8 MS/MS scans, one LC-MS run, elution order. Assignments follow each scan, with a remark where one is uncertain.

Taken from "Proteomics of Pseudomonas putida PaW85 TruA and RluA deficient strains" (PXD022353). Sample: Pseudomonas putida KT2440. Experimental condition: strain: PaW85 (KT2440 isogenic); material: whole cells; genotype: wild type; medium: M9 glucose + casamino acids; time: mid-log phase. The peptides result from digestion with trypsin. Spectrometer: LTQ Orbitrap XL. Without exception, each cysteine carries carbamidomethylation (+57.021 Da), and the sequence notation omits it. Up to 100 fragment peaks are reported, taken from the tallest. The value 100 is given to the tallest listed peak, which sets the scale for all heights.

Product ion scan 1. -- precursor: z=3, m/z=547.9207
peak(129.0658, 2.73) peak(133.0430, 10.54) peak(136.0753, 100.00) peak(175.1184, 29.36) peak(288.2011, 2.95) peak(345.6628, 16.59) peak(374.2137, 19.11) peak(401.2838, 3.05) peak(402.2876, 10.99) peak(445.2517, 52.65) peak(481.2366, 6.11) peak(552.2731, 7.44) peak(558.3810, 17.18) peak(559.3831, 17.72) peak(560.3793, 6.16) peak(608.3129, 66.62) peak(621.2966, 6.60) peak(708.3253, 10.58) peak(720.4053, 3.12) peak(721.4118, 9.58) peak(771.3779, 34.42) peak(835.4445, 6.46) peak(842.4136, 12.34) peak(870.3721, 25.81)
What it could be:
1. HTLEASCAYYAAQR selected as M+1	0.99
Fragment assignments:
  133.0430 imm. C(cam)
  136.0753 imm. Y
  175.1184 y1
  374.2137 y3
  445.2517 y4
  481.2366 b4
  552.2731 b5
  608.3129 y5
  621.2966 b6-H2O
  771.3779 y6
  842.4136 y7
  870.3721 b8

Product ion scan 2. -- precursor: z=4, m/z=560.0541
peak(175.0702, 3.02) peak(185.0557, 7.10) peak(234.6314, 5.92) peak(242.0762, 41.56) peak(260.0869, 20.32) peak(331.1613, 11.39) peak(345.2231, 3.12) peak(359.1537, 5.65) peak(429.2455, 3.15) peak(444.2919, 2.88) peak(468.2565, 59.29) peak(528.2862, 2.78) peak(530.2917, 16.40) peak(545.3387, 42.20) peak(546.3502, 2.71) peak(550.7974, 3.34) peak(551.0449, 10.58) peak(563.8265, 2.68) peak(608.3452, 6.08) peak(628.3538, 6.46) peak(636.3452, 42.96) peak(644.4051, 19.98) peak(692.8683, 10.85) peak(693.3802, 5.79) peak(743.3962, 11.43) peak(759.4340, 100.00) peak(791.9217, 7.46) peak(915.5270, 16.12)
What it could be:
1. ETVRPAPTEELRLVDTPNAK selected as M+1	0.90
Fragment assignments:
  234.6314 b4-H2O++
  429.2455 y4
  468.2565 b4-H2O
  528.2862 y14+++
  530.2917 y5
  563.8265 y10++
  628.3538 y11++
  636.3452 y17+++
  692.8683 y12++
  743.3962 y13++
  791.9217 y14++

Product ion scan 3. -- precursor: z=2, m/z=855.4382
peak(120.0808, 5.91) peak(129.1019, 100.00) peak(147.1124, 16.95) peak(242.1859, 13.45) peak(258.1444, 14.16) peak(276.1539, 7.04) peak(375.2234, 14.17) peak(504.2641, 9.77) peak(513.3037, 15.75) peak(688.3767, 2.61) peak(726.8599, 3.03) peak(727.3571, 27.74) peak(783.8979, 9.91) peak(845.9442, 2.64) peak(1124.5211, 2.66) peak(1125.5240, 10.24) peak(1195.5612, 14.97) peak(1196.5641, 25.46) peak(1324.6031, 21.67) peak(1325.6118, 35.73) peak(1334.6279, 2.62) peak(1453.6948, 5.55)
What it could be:
1. AALKEACEFALEVEK selected as M+2	0.99
Fragment assignments:
  120.0808 imm. F
  129.1019 y1-H2O
  147.1124 y1
  242.1859 internal-LK
  258.1444 y2-H2O
  276.1539 y2
  375.2234 y3
  504.2641 y4
  513.3037 b5
  688.3767 y6
  726.8599 y12++
  727.3571 y12++ 13C
  1124.5211 y9
  1125.5240 y9 13C
  1195.5612 y10
  1196.5641 y10 13C
  1324.6031 y11
  1325.6118 y11 13C

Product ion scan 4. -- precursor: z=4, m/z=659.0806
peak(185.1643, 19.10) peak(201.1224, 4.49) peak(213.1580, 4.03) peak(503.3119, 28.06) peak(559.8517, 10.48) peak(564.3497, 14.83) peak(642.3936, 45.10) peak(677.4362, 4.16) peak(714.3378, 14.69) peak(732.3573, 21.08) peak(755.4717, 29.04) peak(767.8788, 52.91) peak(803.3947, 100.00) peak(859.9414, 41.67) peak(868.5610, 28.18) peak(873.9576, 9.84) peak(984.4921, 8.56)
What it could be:
1. QQQVTEAQLAATNFEQYVNHRR selected as M+2	0.60
Fragment assignments:
  201.1224 internal-VT
  714.3378 b6
  732.3573 y11++
  767.8788 y12++
  803.3947 y13++
  859.9414 y14++

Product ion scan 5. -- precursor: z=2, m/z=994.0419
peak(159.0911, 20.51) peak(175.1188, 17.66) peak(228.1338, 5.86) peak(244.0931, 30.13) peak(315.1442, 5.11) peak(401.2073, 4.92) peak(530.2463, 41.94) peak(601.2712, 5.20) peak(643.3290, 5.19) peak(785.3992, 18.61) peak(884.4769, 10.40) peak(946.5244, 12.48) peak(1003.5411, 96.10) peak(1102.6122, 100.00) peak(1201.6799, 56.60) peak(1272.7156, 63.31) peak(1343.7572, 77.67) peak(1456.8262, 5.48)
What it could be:
1. LTDAEIAAVVGHEIAHALR selected as M+1	0.99
Fragment assignments:
  175.1188 y1
  401.2073 b4
  530.2463 b5
  643.3290 b6
  785.3992 b8
  884.4769 b9
  946.5244 y8
  1003.5411 y9
  1102.6122 y10
  1201.6799 y11
  1272.7156 y12
  1343.7572 y13
  1456.8262 y14

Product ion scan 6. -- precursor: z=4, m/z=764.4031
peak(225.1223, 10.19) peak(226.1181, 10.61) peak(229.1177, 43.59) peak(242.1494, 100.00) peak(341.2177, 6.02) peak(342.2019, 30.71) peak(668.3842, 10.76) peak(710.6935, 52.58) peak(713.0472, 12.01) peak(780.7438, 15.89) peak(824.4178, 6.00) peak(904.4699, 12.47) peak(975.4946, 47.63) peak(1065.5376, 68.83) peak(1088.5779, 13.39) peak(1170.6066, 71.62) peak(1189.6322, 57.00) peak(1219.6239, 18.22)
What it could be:
1. LQVELMPLPELAHSDVQAWIDHLDRK selected as M+1	0.60
Fragment assignments:
  225.1223 b2-NH3
  229.1177 internal-VE
  242.1494 b2
  341.2177 b3
  342.2019 internal-VEL
  668.3842 y5
  710.6935 y18+++
  780.7438 y20+++
  824.4178 y21+++
  1065.5376 y18++
  1170.6066 y20++

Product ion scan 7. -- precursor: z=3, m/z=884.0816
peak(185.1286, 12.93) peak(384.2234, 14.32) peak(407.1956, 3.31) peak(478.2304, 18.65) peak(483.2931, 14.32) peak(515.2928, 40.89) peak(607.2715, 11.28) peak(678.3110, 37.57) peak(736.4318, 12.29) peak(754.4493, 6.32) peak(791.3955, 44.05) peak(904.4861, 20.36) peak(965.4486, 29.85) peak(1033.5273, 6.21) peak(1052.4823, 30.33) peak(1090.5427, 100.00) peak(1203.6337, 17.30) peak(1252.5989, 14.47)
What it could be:
1. MSIFFNDSDQLVSLSGDFMPGVSR selected as M+1	0.25
2. MSVFFNESDQLVSLSGDFMPGVSR selected as M+1	0.25
3. M[Oxidation]SIFFNEGDELVSLSGDFMPGVSR	0.10
More than one sequence is compatible with the scan.
Fragment assignments, assuming the first:
  515.2928 y5
  965.4486 y9
  1052.4823 y10
  1252.5989 y12

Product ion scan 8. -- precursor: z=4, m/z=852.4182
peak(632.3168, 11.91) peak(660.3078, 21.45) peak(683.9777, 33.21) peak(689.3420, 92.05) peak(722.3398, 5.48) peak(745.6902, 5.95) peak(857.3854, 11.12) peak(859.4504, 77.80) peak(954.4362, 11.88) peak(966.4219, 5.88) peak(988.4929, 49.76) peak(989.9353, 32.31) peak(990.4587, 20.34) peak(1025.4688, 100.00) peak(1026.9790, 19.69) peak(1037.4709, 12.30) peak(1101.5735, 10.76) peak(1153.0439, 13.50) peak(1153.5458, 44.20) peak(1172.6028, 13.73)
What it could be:
1. ERN[Deamidated]GVNWYDDSKATNVGAALAAIEGLGADIEGK selected as M+1	0.75
2. ERNGVN[Deamidated]WYDDSKATNVGAALAAIEGLGADIEGK selected as M+1	0.15
Fragment assignments, assuming the first:
  632.3168 y6
  660.3078 b18+++
  683.9777 b19+++
  689.3420 y7
  857.3854 b7
  859.4504 y9
  954.4362 b17++
  988.4929 y10
  989.9353 b18++
  1025.4688 b19++
  1101.5735 y11
  1153.0439 b22++
  1153.5458 b22++ 13C
  1172.6028 y12